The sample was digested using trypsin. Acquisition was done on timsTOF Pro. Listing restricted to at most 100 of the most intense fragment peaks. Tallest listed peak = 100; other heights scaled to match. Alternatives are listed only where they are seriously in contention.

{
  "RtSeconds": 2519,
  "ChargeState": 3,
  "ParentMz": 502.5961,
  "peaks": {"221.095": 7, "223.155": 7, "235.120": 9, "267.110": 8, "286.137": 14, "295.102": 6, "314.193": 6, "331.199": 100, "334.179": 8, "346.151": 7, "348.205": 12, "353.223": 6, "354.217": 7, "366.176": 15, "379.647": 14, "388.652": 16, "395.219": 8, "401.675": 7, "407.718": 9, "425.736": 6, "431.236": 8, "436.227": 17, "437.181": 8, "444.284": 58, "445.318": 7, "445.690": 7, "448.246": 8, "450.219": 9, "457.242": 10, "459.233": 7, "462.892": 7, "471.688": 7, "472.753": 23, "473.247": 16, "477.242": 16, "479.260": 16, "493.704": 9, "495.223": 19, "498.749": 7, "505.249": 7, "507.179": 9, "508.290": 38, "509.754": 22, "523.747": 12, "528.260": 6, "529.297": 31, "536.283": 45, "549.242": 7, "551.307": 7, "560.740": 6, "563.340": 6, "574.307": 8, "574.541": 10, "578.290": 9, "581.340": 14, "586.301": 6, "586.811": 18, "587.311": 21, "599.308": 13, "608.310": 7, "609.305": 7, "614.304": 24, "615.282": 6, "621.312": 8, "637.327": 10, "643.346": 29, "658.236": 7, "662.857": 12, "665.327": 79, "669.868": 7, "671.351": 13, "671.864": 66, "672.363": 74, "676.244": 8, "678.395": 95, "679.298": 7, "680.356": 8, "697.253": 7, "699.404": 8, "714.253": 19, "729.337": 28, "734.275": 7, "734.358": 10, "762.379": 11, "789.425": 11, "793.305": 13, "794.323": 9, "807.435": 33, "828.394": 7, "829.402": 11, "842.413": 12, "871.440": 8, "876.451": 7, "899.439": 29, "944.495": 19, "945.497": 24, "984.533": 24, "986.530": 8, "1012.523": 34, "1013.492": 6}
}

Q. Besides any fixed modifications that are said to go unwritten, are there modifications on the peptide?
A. The answer is no.

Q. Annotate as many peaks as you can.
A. 331.199: y(3) +PSK, 444.284: y(4) +L, 581.340: y(5) +H, 678.395: y(6) +P, 807.435: y(7) +E, 944.495: y(8) +H, 472.753: y(8)++, 529.297: y(9)++ +L, 586.811: y(10)++ +D, 643.346: y(11)++ +L, 671.864: y(12)++ +G, 448.246: y(12)+++, 221.095: b(2) +YG, 334.179: b(3) +L, 828.394: b(7), 563.340: y(5)-H2O, 789.425: y(7)-H2O, 395.219: y(7)-H2O++, 578.290: y(10)-NH3++, 662.857: y(12)-H2O++, 348.205: internal PHL, 366.176: internal DLH, 495.223: internal DLHE, 587.311: y(10)++ 13C, 672.363: y(12)++ 13C

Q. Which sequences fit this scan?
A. YGLDLHEPHLPSK (99%)